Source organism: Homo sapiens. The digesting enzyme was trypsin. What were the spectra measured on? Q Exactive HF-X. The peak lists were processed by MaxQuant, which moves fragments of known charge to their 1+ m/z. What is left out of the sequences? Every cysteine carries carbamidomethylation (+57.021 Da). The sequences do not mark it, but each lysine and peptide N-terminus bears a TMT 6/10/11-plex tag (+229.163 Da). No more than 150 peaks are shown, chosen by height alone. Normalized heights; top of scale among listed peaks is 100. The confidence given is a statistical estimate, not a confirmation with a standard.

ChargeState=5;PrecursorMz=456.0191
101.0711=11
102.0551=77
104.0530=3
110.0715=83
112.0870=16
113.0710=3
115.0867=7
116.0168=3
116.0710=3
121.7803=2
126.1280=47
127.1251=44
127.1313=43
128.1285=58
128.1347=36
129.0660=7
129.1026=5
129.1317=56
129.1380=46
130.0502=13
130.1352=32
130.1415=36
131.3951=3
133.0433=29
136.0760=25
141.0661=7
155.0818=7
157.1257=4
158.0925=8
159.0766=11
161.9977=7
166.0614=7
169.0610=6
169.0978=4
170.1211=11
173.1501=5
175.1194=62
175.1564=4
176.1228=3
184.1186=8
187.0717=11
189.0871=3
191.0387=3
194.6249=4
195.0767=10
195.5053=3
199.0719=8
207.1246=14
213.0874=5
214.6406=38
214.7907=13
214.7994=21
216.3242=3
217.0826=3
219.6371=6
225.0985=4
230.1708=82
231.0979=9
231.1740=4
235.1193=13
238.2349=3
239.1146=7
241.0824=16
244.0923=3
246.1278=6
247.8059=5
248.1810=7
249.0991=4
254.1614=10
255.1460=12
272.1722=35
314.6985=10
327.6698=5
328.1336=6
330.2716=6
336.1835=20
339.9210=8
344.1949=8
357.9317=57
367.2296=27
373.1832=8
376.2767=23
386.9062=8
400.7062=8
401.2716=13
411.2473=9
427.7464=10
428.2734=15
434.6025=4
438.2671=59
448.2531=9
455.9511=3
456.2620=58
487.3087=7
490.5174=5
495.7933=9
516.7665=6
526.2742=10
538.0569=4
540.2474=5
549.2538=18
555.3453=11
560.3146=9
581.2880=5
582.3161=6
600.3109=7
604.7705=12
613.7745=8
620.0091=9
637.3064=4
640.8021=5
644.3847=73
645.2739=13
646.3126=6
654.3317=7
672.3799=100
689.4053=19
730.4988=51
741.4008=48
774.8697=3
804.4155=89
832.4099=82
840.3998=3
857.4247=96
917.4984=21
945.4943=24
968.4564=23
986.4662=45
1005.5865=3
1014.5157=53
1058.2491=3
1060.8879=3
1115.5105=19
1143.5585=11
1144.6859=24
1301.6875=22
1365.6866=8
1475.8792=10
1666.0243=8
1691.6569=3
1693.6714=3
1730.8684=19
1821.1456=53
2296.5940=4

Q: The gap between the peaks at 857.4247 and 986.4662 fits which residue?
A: The two peaks differ by 129.0415; this matches glutamate (E), residue mass 129.0426.

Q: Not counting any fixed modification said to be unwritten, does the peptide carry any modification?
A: No modification to report.

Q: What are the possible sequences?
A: {"HAPHCLSEEEGEQDRPR": "secure, 99%"}

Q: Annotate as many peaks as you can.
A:
101.07  Q immonium
102.06  E immonium
110.07  H immonium
112.09  R-NH3 immonium
126.13  reporter ion
127.13  reporter ion
127.13  reporter ion
128.13  reporter ion
128.13  reporter ion
129.13  reporter ion
129.14  reporter ion
130.14  reporter ion
130.14  reporter ion
133.04  C(cam) immonium
158.09  y1-NH3
159.08  EG-CO internal
169.06  EG-H2O internal
169.10  AP internal
175.12  y1
176.12  y1 isotope
184.12  b1(2+)
187.07  EG internal
189.09  SE-CO internal
199.07  SE-H2O internal
207.12  PH-CO internal
214.64  y3(2+)
217.08  SE internal
219.64  b2(2+)
230.17  cleaved tag
231.17  cleaved tag isotope
235.12  PH internal
244.09  QD internal
254.16  y2-H2O
255.15  y2-NH3
272.17  y2
327.67  y5-NH3(2+)
336.18  y5(2+)
367.23  b1
400.71  y6(2+)
411.25  y3-NH3
428.27  y3
438.27  b2
516.77  b7(2+)
526.27  y4-NH3
549.25  y9-H2O(2+)
581.29  b8(2+)
613.77  y10-H2O(2+)
644.38  a4
654.33  y5-NH3
672.38  b4
804.42  a5
832.41  b5
840.40  y7-NH3
857.42  y7
917.50  a6
945.49  b6
968.46  y8-H2O
986.47  y8
1014.52  b7-H2O
1115.51  y9
1143.56  b8-H2O

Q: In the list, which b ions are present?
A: b1, b2, b4, b5, b6, b7 and b8.

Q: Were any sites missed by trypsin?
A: No missed cleavages.